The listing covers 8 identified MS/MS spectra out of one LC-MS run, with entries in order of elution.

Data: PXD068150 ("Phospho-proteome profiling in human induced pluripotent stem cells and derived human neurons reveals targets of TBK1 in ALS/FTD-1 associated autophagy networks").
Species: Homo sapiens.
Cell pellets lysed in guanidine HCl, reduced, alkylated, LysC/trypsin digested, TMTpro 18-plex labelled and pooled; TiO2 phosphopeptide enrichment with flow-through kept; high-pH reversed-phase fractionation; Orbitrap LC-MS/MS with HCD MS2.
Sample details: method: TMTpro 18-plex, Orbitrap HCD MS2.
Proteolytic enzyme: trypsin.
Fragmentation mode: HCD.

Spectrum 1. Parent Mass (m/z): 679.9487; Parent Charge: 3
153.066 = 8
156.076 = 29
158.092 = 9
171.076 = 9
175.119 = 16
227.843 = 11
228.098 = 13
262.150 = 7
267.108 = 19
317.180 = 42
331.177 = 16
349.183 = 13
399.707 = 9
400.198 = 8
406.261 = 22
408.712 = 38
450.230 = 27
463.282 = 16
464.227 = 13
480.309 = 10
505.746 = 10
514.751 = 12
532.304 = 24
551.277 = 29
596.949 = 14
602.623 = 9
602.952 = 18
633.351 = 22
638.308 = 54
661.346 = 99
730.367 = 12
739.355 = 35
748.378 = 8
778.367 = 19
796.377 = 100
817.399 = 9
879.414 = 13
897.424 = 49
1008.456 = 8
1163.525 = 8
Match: [TMTpro]-TGS[Phospho]ESS[Phospho]QTGTSTTSSR (0.90)
Monoisotopic mass: 2036.8261 Da
Precursor error: -0.9 ppm
Peak identities: 175.119 (y1); 262.150 (y2); 349.183 (y3); 450.230 (y4); 551.277 (y5); 638.308 (y6); 739.355 (y7); 796.377 (y8); 897.424 (y9); 406.261 (b1); 463.282 (b2); 158.092 (y1-NH3); 778.367 (y8-H2O); 879.414 (y9-H2O); 1008.456 (y10-NH3); 532.304 (b3-H3PO4); 661.346 (b4-H3PO4); 748.378 (b5-H3PO4)

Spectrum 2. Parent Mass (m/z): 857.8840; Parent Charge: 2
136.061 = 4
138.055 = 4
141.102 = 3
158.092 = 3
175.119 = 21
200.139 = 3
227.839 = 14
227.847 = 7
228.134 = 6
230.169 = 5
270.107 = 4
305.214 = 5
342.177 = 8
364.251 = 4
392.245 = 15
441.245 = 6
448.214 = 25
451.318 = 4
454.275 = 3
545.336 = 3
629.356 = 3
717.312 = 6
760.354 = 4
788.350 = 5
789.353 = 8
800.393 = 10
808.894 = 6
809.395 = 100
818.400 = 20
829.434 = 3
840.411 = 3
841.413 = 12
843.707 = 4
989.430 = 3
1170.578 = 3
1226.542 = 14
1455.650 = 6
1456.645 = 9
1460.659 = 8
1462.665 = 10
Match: [TMTpro]-SPAS[Phospho]AEAPGDSGER (0.90)
Monoisotopic mass: 1713.7532 Da
Precursor error: +0.2 ppm
Peak identities: 175.119 (y1); 448.214 (y4); 717.312 (y7); 788.350 (y8); 392.245 (b1); 158.092 (y1-NH3); 629.356 (b4-H3PO4); 829.434 (b6-H3PO4); 364.251 (a1); 808.894 (prec-H3PO4(2+)); 270.107 (int. PGD); 305.214 (cleaved tag)

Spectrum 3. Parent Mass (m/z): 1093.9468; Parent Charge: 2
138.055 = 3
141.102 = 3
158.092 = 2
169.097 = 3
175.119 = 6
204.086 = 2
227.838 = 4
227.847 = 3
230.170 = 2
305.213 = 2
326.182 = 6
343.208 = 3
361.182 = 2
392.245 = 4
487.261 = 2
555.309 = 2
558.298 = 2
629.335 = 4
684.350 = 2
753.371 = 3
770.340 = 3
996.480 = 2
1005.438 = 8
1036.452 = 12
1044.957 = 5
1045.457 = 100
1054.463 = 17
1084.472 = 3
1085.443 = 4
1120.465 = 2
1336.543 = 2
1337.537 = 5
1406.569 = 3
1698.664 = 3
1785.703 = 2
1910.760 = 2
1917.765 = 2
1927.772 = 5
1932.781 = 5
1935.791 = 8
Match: [TMTpro]-SYES[Phospho]SEDC[Carbamidomethyl]SEAAGSPAR (0.98)
Monoisotopic mass: 2185.8796 Da
Precursor error: -0.2 ppm
Peak identities: 175.119 (y1); 343.208 (y3); 487.261 (y5); 558.298 (y6); 629.335 (y7); 1005.438 (y10); 1120.465 (y11); 1336.543 (y13); 392.245 (b1); 555.309 (b2); 684.350 (b3); 158.092 (y1-NH3); 326.182 (y3-NH3); 753.371 (b4-H3PO4); 1084.472 (b7-H3PO4); 1044.957 (prec-H3PO4(2+)); 305.213 (cleaved tag)

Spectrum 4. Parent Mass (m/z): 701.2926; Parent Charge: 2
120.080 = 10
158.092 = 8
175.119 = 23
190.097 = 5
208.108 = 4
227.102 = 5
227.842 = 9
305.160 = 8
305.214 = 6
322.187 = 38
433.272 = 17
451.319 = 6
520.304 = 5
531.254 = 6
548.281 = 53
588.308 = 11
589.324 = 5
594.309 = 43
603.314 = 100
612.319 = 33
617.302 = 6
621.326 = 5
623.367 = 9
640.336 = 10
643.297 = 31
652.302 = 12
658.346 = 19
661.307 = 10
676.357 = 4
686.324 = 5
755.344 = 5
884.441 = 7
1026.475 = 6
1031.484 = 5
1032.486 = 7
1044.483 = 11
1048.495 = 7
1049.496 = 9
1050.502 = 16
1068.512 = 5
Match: [TMTpro]-QSS[Phospho]S[Phospho]PEFR (0.95)
Monoisotopic mass: 1400.5699 Da
Precursor error: +0.5 ppm
Peak identities: 175.119 (y1); 322.187 (y2); 548.281 (y4); 433.272 (b1); 520.304 (b2); 158.092 (y1-NH3); 305.160 (y2-NH3); 531.254 (y4-NH3); 617.302 (y5-H3PO4); 589.324 (b3-H3PO4); 652.302 (prec-H3PO4(2+)); 120.080 (imm(F)); 305.214 (cleaved tag)

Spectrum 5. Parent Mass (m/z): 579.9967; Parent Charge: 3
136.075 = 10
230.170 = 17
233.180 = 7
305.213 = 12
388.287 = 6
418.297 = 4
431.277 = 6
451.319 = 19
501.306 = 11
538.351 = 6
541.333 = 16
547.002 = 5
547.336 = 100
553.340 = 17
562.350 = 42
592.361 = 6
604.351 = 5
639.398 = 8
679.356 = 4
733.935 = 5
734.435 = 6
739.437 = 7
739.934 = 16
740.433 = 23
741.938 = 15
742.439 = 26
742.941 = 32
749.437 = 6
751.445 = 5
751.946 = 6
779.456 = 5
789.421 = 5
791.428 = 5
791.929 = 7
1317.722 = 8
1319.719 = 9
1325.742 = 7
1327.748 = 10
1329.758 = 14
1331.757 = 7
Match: [TMTpro]-LSSLRAS[Phospho]TSK[TMTpro] (0.98)
Monoisotopic mass: 1736.9683 Da
Precursor error: -0.0 ppm
Peak identities: 451.319 (y1); 538.351 (y2); 639.398 (y3); 418.297 (b1); 592.361 (b3); 431.277 (b5(2+)); 779.456 (y5-H3PO4); 501.306 (b7-H3PO4(2+)); 547.336 (prec-H3PO4(3+)); 305.213 (cleaved tag)

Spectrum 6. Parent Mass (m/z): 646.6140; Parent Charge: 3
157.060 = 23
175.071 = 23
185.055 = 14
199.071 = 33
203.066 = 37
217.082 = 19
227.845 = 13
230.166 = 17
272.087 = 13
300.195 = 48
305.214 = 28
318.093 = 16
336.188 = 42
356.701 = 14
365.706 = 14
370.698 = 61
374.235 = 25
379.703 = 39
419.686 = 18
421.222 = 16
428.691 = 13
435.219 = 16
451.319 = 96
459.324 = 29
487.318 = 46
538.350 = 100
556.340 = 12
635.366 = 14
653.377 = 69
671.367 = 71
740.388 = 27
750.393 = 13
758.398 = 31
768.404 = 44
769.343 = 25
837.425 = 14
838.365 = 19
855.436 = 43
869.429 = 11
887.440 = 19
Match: [TMTpro]-S[Phospho]LS[Phospho]DSESDDSK[TMTpro] (0.85); else [TMTpro]-S[Phospho]LSDS[Phospho]ESDDSK[TMTpro] (0.10)
Monoisotopic mass: 1936.8201 Da
Precursor error: +0.0 ppm
Peak identities (first sequence): 451.319 (y1); 538.350 (y2); 653.377 (y3); 768.404 (y4); 855.436 (y5); 635.366 (y3-H2O); 750.393 (y4-H2O); 837.425 (y5-H2O); 487.318 (b2-H3PO4); 769.343 (b4-H3PO4); 318.093 (int. SDD); 305.214 (cleaved tag)

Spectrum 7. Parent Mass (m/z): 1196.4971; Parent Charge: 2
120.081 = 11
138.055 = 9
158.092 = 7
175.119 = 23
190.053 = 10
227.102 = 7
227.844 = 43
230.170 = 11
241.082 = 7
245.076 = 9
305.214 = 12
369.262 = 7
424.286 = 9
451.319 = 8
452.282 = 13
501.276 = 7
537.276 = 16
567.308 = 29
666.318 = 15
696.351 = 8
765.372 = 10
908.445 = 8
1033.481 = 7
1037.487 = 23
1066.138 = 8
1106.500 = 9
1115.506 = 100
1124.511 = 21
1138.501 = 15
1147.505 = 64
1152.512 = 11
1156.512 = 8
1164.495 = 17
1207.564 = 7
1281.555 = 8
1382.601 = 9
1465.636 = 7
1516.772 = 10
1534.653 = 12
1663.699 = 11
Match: [TMTpro]-FDES[Phospho]M[Oxidation]TEDEIEEQSFR (0.98)
Monoisotopic mass: 2390.9786 Da
Precursor error: +0.4 ppm
Peak identities: 175.119 (y1); 537.276 (y4); 666.318 (y5); 908.445 (y7); 1037.487 (y8); 1152.512 (y9); 1281.555 (y10); 1382.601 (y11); 452.282 (b1); 567.308 (b2); 696.351 (b3); 158.092 (y1-NH3); 1465.636 (y12-CH4SO); 765.372 (b4-H3PO4); 424.286 (a1); 1147.505 (prec-H3PO4(2+)); 1164.495 (prec-CH4SO(2+)); 245.076 (int. DE); 120.081 (imm(F)); 305.214 (cleaved tag)

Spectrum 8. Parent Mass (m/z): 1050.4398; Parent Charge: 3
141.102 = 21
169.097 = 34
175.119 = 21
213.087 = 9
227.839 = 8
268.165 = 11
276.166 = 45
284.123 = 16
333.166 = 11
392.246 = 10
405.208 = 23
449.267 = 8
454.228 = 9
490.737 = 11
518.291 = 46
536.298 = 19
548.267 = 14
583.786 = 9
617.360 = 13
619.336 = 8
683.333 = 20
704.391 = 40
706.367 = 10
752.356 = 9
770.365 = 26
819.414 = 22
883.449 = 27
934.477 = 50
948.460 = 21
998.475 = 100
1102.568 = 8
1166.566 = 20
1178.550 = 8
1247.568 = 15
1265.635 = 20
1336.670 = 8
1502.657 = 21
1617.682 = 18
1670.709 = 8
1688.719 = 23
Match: [TMTpro]-SGSM[Oxidation]SLDPAVADGS[Phospho]ES[Phospho]ETEDSVLETR (0.90); else [TMTpro]-SGSM[Oxidation]SLDPAVADGS[Phospho]ESET[Phospho]EDSVLETR (0.05)
Monoisotopic mass: 3148.3005 Da
Precursor error: -0.9 ppm
Peak identities (first sequence): 175.119 (y1); 276.166 (y2); 405.208 (y3); 518.291 (y4); 617.360 (y5); 704.391 (y6); 819.414 (y7); 948.460 (y8); 1178.550 (y10); 392.246 (b1); 449.267 (b2); 536.298 (b3); 683.333 (b4); 770.365 (b5); 883.449 (b6); 998.475 (b7); 1166.566 (b9); 1265.635 (b10); 1336.670 (b11); 1247.568 (y11-H3PO4); 619.336 (b4-CH4SO); 706.367 (b5-CH4SO); 752.356 (b5-H2O); 934.477 (b7-CH4SO); 1102.568 (b9-CH4SO); 141.102 (int. PA-CO); 169.097 (int. PA); 213.087 (int. DP); 268.165 (int. PAV); 284.123 (int. DPA); 454.228 (int. PAVAD)